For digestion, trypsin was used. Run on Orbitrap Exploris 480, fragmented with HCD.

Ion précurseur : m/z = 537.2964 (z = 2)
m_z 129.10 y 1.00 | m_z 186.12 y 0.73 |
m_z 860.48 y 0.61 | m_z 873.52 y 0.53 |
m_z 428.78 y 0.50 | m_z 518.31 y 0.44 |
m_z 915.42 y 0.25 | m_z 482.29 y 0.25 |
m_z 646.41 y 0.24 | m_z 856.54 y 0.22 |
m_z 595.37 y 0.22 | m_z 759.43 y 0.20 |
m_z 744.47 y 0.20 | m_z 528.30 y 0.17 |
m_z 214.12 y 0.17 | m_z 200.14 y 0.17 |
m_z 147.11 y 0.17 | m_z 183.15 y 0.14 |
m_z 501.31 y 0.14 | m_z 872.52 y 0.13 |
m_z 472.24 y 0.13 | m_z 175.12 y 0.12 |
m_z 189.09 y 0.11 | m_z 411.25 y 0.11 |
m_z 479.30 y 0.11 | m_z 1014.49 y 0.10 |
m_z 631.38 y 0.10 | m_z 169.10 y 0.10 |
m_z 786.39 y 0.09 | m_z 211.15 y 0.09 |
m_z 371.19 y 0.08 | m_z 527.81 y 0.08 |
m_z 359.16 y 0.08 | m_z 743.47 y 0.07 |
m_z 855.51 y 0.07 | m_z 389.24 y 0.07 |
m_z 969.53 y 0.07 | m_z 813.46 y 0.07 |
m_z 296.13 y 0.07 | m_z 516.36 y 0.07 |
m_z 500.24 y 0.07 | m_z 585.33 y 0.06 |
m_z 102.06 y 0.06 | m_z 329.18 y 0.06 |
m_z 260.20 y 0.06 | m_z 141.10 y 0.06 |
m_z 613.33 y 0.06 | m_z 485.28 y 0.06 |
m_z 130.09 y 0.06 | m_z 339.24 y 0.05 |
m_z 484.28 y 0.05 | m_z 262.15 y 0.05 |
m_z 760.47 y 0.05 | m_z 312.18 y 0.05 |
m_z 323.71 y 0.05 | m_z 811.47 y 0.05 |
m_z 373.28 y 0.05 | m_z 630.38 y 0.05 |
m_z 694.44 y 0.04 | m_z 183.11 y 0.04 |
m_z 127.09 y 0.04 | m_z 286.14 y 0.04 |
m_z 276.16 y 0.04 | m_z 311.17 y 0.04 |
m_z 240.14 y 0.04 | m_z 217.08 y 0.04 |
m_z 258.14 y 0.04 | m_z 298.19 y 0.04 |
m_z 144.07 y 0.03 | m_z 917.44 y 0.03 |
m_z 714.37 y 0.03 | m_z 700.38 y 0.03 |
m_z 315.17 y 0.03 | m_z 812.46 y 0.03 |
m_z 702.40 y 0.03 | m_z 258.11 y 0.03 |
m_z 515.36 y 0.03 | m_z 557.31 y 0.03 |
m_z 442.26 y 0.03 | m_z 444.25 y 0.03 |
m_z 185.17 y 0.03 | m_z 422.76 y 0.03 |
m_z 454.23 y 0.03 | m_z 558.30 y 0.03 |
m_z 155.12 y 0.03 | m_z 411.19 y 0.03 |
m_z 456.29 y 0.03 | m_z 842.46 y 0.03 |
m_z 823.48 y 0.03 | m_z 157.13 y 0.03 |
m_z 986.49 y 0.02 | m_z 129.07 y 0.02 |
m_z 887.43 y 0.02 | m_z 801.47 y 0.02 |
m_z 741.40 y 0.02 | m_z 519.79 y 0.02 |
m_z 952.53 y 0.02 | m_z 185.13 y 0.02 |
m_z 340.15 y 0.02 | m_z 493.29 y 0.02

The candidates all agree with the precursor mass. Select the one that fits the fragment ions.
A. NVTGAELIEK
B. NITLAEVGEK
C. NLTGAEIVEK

Answer: A
Matches among the b and y ions: 8 for A, 4 for B and 3 for C.

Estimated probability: 0.99
Fragment matches: 102.06 E immonium; 129.10 y1-H2O; 130.09 y1-NH3; 147.11 y1; 186.12 a2; 214.12 b2; 258.11 int. GAE; 258.14 y2-H2O; 276.16 y2; 315.17 b3; 359.16 int. TGAE; 389.24 y3; 702.40 y6; 759.43 y7; 842.46 y8-H2O; 860.48 y8
Further peaks fit a co-eluting peptide: AKELDAALLK, charge 2, m/z 536.33; its peaks: 200.14 b2; 260.20 y2; 329.18 b3; 373.28 y3; 442.26 b4; 743.47 y7; 872.52 y8